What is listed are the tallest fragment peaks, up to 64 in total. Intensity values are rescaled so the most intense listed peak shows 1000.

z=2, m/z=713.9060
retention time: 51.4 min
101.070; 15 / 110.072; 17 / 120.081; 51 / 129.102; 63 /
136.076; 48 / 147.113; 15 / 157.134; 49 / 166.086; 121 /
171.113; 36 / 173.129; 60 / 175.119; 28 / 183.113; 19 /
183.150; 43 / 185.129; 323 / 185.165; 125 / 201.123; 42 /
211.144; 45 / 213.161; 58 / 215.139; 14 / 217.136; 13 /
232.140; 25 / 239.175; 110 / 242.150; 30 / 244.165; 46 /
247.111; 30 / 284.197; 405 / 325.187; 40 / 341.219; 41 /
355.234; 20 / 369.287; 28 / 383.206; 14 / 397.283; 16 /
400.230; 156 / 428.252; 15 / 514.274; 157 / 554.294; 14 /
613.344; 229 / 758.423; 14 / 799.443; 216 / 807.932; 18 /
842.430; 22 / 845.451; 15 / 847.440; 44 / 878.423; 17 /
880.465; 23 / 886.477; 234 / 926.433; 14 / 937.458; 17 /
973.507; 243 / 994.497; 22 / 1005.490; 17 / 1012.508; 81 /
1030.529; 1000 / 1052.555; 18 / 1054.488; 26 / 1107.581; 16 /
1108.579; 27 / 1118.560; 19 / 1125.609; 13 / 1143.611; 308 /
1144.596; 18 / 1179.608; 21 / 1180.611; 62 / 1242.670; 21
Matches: {"LAVIGSSSVVNPAGR": "99%"}
Mods: none; Chemical formula: C61H107N19O20; Calculated mass: 1425.7940 Da; Precursor error: +2.4 ppm; Explained intensity: 75%; Cleavages seen: 11 of 14; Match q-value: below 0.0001; From protein: Beta-glucosidase cel3A (SMACR_05638, A0A8S8ZIP8); Location: 373-387; Observed mass: 1425.797 Da
Annotated peaks:
157.134 → a2
171.113 → internal AV
175.119 → y1
185.129 → b2
185.165 → internal VI-CO
213.161 → internal VI
232.140 → y2
284.197 → b3
341.219 → internal AVIG
369.287 → a4
383.206 → y4-NH3
397.283 → b4
400.230 → y4
514.274 → y5
613.344 → y6
799.443 → y8
886.477 → y9
973.507 → y10
1012.508 → y11-H2O
1030.529 → y11
1125.609 → y12-H2O
1143.611 → y12
1242.670 → y13

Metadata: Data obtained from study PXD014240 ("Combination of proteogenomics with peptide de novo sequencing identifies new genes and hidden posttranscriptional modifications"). Taxonomy: Sordaria macrospora. Experimental condition: strain: R19027 (wild type); genotype: wild type; genome: PRJNA391581; material: mycelium; time: 7 days; medium: BMM liquid medium; method: trypsin digestion, pH 8. Proteolytic enzyme: trypsin.